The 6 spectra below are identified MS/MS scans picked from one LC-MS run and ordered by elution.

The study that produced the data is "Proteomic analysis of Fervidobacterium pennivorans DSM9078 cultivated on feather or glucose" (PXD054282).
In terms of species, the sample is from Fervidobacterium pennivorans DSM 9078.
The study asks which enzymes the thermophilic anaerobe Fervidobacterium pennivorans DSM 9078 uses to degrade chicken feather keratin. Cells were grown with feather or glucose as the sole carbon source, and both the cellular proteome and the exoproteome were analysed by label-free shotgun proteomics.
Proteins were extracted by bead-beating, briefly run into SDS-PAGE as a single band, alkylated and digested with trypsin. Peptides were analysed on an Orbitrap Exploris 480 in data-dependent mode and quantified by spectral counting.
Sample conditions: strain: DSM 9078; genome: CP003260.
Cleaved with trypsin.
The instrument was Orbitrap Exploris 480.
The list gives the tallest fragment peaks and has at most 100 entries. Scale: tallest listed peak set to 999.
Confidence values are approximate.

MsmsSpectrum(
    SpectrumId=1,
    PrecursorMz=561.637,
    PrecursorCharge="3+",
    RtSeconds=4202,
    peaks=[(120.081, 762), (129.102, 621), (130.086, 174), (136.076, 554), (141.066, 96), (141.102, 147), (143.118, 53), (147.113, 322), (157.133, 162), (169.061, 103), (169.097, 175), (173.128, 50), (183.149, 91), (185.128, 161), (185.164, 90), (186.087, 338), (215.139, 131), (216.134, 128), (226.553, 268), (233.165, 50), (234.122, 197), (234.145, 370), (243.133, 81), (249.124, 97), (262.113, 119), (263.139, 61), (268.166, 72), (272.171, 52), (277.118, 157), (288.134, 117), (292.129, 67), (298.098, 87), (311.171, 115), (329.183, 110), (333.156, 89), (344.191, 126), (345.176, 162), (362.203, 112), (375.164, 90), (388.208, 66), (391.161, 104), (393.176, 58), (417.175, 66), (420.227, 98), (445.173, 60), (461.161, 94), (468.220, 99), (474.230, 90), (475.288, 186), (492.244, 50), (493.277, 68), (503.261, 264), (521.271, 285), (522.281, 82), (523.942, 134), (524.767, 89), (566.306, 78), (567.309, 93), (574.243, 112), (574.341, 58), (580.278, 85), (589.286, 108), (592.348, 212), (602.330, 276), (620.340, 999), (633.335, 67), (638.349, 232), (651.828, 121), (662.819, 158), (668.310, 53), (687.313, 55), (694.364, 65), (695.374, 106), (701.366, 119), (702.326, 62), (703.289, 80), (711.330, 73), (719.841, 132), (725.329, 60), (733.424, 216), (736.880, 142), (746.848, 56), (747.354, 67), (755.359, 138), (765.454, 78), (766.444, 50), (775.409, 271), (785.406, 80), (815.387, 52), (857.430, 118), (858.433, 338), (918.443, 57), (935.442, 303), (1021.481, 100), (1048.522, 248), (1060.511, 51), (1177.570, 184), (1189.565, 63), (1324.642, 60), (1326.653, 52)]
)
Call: IPAVLEELGREDVDK
P(correct): 0.90
Other candidates: none found
Mods: none | Theoretical neutral mass: 1681.8887 Da | Share of listed intensity explained: 13% | Backbone bonds with an ion: 6 of 14 | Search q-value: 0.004 | From protein: Diguanylate cyclase (GGDEF) domain-containing protein (Ferpe_0472, H9UAR8) | Neutral mass: 1681.889 Da
Marked peaks: y1-H2O = 129.102 | y1 = 147.113 | y1-NH3 = 130.086 | y13++ = 736.880 | y14+++ = 523.942 | y11++ = 651.828 | y12++ = 701.366 | a2 = 183.149 | y14++ = 785.406 | y10 = 1189.565

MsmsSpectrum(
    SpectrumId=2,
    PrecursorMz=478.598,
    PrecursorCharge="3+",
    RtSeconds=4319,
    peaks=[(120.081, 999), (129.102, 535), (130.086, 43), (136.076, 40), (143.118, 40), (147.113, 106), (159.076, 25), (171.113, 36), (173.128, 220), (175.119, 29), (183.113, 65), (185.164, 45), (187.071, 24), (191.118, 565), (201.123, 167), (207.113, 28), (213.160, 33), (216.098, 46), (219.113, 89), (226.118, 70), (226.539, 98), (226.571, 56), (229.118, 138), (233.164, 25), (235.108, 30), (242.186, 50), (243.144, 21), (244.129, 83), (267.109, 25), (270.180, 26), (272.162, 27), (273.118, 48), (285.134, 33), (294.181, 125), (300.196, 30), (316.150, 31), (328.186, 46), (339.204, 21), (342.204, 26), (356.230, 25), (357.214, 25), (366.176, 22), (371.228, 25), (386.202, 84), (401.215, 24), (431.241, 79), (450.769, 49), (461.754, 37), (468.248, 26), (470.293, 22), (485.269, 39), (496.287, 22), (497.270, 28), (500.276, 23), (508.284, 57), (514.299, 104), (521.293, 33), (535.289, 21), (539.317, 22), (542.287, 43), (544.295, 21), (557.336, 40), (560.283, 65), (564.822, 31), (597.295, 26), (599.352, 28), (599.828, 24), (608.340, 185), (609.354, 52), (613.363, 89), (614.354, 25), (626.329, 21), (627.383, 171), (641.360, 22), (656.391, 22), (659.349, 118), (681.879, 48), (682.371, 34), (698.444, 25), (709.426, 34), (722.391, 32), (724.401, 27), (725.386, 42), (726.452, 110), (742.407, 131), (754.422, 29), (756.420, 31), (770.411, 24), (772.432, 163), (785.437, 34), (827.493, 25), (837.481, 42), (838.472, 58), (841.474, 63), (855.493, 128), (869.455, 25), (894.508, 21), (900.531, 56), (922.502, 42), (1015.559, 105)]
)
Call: AFSLDKLVEHFK
P(correct): 0.99
Other candidates: none found
Mods: none | Theoretical neutral mass: 1432.7715 Da | Share of listed intensity explained: 63% | Backbone bonds with an ion: 11 of 11 | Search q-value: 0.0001 | From protein: DNA polymerase III PolC-type (polC, H9UEM6) | Neutral mass: 1432.772 Da
Marked peaks: immonium F = 120.081 | a2 = 191.118 | y1-H2O = 129.102 | int(SL-CO) = 173.128 | y10++ = 608.340 | int(SL) = 201.123 | y6 = 772.432 | int(LD) = 229.118 | y2 = 294.181 | y5 = 659.349 | y1 = 147.113 | y8 = 1015.559 | b2 = 219.113 | int(DK) = 244.129 | y3 = 431.241 | y4 = 560.283 | int(SL-H2O) = 183.113 | y8++ = 508.284 | y7 = 900.531 | int(KL) = 242.186 | y7++ = 450.769 | y11++ = 681.879 | int(LV-CO) = 185.164 | y1-NH3 = 130.086 | int(HF) = 285.134 | int(LV) = 213.160 | y9++ = 564.822 | int(SLD) = 316.150 | int(FS) = 235.108 | y6-H2O = 754.422 | int(FS-CO) = 207.113 | int(LVE) = 342.204 | int(EH) = 267.109 | int(LDK) = 357.214 | b4-H2O = 401.215 | y10-NH3++ = 599.828 | int(VEH) = 366.176

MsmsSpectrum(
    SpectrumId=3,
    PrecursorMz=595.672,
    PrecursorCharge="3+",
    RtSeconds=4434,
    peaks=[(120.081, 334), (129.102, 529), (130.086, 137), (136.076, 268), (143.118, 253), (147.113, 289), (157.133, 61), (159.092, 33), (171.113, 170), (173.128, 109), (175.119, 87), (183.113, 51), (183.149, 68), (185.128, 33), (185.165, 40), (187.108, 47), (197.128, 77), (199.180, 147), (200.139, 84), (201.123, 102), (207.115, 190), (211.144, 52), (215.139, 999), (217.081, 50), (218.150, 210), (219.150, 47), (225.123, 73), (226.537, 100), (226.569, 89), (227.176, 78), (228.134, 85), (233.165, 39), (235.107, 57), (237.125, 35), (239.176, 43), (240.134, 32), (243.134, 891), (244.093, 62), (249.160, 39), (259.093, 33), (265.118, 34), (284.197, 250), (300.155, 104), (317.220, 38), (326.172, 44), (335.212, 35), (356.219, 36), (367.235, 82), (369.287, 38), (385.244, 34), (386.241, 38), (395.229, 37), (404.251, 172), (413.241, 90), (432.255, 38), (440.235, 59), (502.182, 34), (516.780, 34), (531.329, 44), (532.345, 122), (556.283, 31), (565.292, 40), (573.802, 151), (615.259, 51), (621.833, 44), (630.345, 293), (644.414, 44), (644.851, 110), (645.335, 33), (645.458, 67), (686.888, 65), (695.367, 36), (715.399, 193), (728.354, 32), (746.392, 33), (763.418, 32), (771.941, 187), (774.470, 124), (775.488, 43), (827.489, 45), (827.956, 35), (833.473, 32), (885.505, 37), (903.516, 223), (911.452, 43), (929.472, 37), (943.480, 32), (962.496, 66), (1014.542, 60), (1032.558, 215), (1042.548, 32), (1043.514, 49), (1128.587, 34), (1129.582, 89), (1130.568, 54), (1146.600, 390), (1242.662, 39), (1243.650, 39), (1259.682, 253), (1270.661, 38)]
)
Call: IELGILNEEELKSVAK
P(correct): 0.99
Other candidates: none found
Mods: none | Theoretical neutral mass: 1783.9931 Da | Share of listed intensity explained: 70% | Backbone bonds with an ion: 13 of 15 | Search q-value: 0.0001 | From protein: tRNA threonylcarbamoyladenosine biosynthesis protein TsaE (Ferpe_0207, H9UA15) | Neutral mass: 1783.994 Da
Marked peaks: a2 = 215.139 | b2 = 243.134 | y1-H2O = 129.102 | y10 = 1146.600 | y11++ = 630.345 | y1 = 147.113 | y11 = 1259.682 | int(LG-CO) = 143.118 | int(LGI) = 284.197 | y8 = 903.516 | y9 = 1032.558 | y2 = 218.150 | y13++ = 715.399 | y14++ = 771.941 | y4 = 404.251 | int(LG) = 171.113 | y10++ = 573.802 | int(IL-CO) = 199.180 | y1-NH3 = 130.086 | y7 = 774.470 | y5 = 532.345 | int(ELG) = 300.155 | y2-NH3 = 201.123 | b4 = 413.241 | y10-NH3 = 1129.582 | int(LN) = 228.134 | y2-H2O = 200.139 | int(IL) = 227.176 | b2-H2O = 225.123 | y12++ = 686.888 | int(NE) = 244.093 | y9-H2O = 1014.542 | int(SV) = 187.108 | y11-NH3++ = 621.833 | y10-NH3++ = 565.292 | y11-NH3 = 1242.662 | y3 = 317.220 | y4-H2O = 386.241 | y8-H2O = 885.505 | b4-H2O = 395.229 | b3 = 356.219 | y15-NH3++ = 827.956 | a4 = 385.244 | y9++ = 516.780 | y10-H2O = 1128.587 | int(EE) = 259.093

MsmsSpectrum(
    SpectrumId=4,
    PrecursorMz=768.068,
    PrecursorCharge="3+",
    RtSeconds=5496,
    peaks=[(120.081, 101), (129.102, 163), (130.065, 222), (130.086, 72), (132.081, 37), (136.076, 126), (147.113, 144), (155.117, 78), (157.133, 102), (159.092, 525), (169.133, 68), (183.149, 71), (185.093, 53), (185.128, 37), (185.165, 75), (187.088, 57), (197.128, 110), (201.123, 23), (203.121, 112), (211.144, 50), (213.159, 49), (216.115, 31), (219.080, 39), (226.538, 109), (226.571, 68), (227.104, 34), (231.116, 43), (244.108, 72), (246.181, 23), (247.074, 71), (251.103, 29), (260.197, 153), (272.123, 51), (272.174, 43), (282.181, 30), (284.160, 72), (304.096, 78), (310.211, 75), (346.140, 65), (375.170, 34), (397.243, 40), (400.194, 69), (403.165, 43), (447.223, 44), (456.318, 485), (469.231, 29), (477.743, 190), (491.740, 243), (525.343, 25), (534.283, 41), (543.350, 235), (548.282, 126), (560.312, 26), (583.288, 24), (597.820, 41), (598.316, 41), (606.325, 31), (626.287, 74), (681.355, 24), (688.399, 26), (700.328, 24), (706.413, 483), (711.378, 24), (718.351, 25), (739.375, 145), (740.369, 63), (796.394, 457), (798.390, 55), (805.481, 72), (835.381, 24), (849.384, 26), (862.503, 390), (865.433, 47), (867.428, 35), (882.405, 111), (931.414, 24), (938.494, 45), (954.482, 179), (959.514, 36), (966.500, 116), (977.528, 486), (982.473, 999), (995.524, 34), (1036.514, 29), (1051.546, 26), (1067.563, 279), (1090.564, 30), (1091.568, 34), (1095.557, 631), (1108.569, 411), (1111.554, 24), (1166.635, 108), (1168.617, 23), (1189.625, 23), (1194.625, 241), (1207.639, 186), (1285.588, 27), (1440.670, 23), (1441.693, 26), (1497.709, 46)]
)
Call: NERPEIGWIVMDGVYSPVLK
P(correct): 0.99
Other candidates: none found
Mods: none | Theoretical neutral mass: 2301.1827 Da | Share of listed intensity explained: 80% | Backbone bonds with an ion: 15 of 19 | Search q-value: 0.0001 | From protein: DNA-directed RNA polymerase subunit alpha (rpoA, H9UD69) | Neutral mass: 2301.182 Da
Marked peaks: b8 = 982.473 | b9 = 1095.557 | immonium W = 159.092 | y9 = 977.528 | y4 = 456.318 | y6 = 706.413 | b7 = 796.394 | y10 = 1108.569 | y8 = 862.503 | a9 = 1067.563 | b8++ = 491.740 | b10 = 1194.625 | y5 = 543.350 | y11 = 1207.639 | a8 = 954.482 | y1-H2O = 129.102 | y2 = 260.197 | b6 = 739.375 | y1 = 147.113 | b9++ = 548.282 | immonium Y = 136.076 | int(VM-CO) = 203.121 | int(PV) = 197.128 | a10 = 1166.635 | int(MDG) = 304.096 | int(IV-CO) = 185.165 | int(PVL) = 310.211 | b5 = 626.287 | int(GW) = 244.108 | int(SPV) = 284.160 | y7 = 805.481 | y1-NH3 = 130.086 | int(MD) = 247.074 | b3 = 400.194 | int(PV-CO) = 169.133 | int(VMD) = 346.140 | int(SP) = 185.093 | int(DGV) = 272.123 | int(IV) = 213.159 | b13 = 1497.709 | int(VYSP) = 447.223 | int(VMDG) = 403.165 | int(VM) = 231.116 | b10++ isotope = 598.316 | b10++ = 597.820 | int(SPVL) = 397.243 | int(MD-CO) = 219.080 | y9-H2O = 959.514 | int(PE) = 227.104 | y10-H2O isotope = 1091.568 | int(GW-CO) = 216.115 | y10-H2O = 1090.564 | int(YS) = 251.103 | y6-H2O = 688.399 | y5-H2O = 525.343 | a6 = 711.378 | int(PEIGW) = 583.288 | y11-H2O = 1189.625

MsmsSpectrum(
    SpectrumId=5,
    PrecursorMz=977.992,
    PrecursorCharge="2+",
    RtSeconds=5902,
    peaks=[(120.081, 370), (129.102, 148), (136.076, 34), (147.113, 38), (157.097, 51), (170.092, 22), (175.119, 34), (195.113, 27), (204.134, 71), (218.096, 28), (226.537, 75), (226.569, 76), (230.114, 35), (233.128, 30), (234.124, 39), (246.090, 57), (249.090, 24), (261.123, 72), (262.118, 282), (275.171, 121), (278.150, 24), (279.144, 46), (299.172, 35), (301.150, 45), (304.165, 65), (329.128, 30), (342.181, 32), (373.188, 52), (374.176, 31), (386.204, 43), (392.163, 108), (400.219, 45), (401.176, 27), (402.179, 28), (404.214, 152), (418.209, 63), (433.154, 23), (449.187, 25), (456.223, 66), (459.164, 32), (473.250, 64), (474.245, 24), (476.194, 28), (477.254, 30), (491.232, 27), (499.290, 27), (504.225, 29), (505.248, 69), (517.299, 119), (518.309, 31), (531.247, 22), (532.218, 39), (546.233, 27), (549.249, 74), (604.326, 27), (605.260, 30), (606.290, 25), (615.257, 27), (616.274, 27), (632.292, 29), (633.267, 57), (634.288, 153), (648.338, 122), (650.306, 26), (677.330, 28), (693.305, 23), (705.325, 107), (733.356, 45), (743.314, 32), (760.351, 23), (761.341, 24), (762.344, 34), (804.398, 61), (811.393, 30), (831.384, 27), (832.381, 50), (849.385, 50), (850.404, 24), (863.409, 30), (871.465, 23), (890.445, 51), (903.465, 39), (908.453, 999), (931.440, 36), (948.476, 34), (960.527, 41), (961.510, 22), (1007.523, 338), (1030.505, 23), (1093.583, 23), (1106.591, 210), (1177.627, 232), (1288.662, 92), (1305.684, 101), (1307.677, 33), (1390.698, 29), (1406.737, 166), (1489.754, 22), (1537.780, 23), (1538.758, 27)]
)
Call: GVFNMTQAVVPYMLEAGK
P(correct): 0.99
Other candidates: none found
Mods: none | Theoretical neutral mass: 1953.9692 Da | Share of listed intensity explained: 75% | Backbone bonds with an ion: 15 of 17 | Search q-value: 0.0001 | From protein: Ketoreductase domain-containing protein (Ferpe_0221, H9UA29) | Neutral mass: 1953.969 Da
Marked peaks: y8 = 908.453 | immonium F = 120.081 | y9 = 1007.523 | int(FN) = 262.118 | y11 = 1177.627 | y10 = 1106.591 | y13 = 1406.737 | int(PYMLE) = 634.288 | y4 = 404.214 | a2 = 129.102 | y6 = 648.338 | y3 = 275.171 | y5 = 517.299 | int(PYM) = 392.163 | int(PYMLEA) = 705.325 | y12 = 1305.684 | y12-NH3 = 1288.662 | b5 = 549.249 | int(PY) = 261.123 | y2 = 204.134 | int(PYML) = 505.248 | b3 = 304.165 | b4 = 418.209 | b6-NH3 = 633.267 | int(NM) = 246.090 | b2 = 157.097 | y8-H2O = 890.445 | b8 = 849.385 | int(TQA) = 301.150 | int(TQAV) = 400.219 | y4-H2O = 386.204 | int(FN-CO) = 234.124 | b5-NH3 = 532.218 | y1 = 147.113 | b9-NH3 = 931.440 | int(TQ) = 230.114 | int(QAV) = 299.172 | immonium Y = 136.076 | int(MLE) = 374.176 | int(PY-CO) = 233.128 | b6-H2O = 632.292 | int(NM-CO) = 218.096 | b8-H2O = 831.384 | y5-H2O = 499.290 | int(VPYM) = 491.232 | b7-H2O = 760.351 | b10-NH3 = 1030.505 | y14 = 1537.780

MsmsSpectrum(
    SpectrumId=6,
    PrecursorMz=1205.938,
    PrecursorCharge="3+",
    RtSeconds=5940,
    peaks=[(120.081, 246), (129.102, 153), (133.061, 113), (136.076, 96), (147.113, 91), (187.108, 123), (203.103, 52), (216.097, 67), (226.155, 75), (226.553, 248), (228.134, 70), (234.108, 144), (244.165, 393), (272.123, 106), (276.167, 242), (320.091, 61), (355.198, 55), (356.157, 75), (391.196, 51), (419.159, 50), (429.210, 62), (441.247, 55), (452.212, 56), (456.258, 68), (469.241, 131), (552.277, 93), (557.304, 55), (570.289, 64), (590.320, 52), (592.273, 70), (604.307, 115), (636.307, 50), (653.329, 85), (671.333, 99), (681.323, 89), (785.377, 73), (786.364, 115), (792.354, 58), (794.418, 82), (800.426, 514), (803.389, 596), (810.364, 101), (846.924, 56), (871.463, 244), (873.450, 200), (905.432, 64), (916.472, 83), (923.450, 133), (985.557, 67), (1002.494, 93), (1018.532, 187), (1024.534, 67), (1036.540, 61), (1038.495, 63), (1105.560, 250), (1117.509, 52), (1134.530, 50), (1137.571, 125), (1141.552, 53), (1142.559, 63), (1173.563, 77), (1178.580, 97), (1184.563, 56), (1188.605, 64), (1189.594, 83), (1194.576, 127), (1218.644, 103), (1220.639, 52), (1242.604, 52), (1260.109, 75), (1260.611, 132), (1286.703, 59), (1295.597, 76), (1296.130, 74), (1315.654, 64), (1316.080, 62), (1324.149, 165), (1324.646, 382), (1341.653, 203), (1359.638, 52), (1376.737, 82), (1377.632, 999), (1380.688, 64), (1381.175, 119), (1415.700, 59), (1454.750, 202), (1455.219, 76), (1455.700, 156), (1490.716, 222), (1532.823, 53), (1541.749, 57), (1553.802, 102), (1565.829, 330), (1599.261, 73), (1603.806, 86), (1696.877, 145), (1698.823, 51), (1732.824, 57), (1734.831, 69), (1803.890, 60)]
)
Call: ILLDAHMDEVGFIVTNINEDGTLSFAPVGGVDTR
P(correct): 0.99
Other candidates: none found
Mods: none | Theoretical neutral mass: 3614.7927 Da | Share of listed intensity explained: 26% | Backbone bonds with an ion: 17 of 33 | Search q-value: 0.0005 | From protein: Peptidase family protein (Ferpe_1344, H9UD28) | Neutral mass: 3614.792 Da
Marked peaks: y8 = 800.426 | y11 = 1105.560 | immonium F = 120.081 | y9 = 871.463 | y2 = 276.167 | b12 = 1341.653 | b13 = 1454.750 | y10 = 1018.532 | b11 = 1194.576 | b10 = 1137.571 | y6 = 604.307 | int(GVD) = 272.123 | y12 = 1218.644 | b14 = 1553.802 | b12++ = 671.333 | b7 = 794.418 | y14 = 1376.737 | y17 = 1734.831 | b9 = 1038.495 | y3 = 391.196